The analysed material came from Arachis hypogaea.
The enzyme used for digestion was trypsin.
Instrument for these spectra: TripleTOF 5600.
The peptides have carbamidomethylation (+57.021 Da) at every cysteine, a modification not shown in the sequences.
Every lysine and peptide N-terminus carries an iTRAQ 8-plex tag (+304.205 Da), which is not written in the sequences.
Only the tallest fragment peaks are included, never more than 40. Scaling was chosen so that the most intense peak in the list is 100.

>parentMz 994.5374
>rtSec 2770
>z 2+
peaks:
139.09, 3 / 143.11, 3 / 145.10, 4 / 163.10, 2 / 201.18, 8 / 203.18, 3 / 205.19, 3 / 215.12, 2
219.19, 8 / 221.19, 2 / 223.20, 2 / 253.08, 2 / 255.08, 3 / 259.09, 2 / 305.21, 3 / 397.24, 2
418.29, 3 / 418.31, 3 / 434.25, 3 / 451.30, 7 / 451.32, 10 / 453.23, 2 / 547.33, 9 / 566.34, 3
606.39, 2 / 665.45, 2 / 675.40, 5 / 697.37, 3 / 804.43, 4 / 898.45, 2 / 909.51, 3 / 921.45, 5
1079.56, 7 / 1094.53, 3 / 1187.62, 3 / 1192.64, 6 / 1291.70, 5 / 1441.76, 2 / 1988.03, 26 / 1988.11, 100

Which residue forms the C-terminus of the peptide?
Lysine (K).

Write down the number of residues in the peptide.
11 residues.

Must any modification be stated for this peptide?
Modifications to report: none.

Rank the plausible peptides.
LEQEFQLVMDK [0.99]

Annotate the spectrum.
tag ion	305.21
b1	418.29
y1	451.32
b2	547.33
y2	566.34
b3	675.40
y3	697.37
b4	804.43
y5	909.51
b6	1079.56
b7	1192.64
b8	1291.70
y9	1441.76

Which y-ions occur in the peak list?
y1, y2, y3, y5 and y9.

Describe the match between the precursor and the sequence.
We calculate m/z 994.5528, so the error is -15.4 ppm.